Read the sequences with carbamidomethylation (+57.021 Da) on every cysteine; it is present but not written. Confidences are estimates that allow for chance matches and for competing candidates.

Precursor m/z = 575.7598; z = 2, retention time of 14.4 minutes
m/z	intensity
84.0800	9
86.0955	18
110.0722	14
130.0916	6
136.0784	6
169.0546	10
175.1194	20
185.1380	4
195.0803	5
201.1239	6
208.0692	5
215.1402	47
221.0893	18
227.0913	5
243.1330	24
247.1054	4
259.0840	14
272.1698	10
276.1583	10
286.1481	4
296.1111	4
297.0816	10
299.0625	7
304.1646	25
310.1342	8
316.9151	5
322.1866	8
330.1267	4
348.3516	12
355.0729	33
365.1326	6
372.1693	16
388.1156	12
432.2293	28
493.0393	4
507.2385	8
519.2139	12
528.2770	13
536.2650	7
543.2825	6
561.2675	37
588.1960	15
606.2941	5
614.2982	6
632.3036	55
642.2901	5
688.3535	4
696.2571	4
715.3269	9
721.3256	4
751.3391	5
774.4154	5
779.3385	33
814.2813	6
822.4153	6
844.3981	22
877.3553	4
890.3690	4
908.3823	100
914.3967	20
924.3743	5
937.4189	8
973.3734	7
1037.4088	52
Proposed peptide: IEEM[+15.9949]AEQER [0.99]
Precursor mass error: +6.8 ppm | Explained intensity: 49% | Bond coverage: 7 of 8 | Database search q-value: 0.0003 | Protein: Nuclear pore complex protein Nup133 (NUP133, Q8WUM0) | Organism: Homo sapiens | Measured neutral mass: 1149.505 Da
What each peak is: 86.0955 -> L/I immonium; 175.1194 -> y_1; 215.1402 -> a_2; 243.1330 -> b_2; 286.1481 -> y_2-H2O; 304.1646 -> y_2; 519.2139 -> b_4; 561.2675 -> y_4; 614.2982 -> y_5-H2O; 632.3036 -> y_5; 779.3385 -> y_6; 890.3690 -> y_7-H2O; 908.3823 -> y_7; 1037.4088 -> y_8

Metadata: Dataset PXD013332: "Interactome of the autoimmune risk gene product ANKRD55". Biological source: Homo sapiens. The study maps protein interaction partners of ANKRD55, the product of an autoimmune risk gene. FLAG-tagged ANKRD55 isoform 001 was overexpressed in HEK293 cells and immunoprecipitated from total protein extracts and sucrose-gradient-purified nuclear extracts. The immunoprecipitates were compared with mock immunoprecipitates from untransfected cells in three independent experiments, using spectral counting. Experimental condition: strain: HEK293; material: cells; genotype: overexpression of FLAG-ANKRD55 isoform 001; extract: total protein extract, FLAG immunoprecipitate; method: nanoLC-MS/MS, LTQ Orbitrap XL, DDA CID. Enzyme: trypsin. Method used for fragmentation: CID.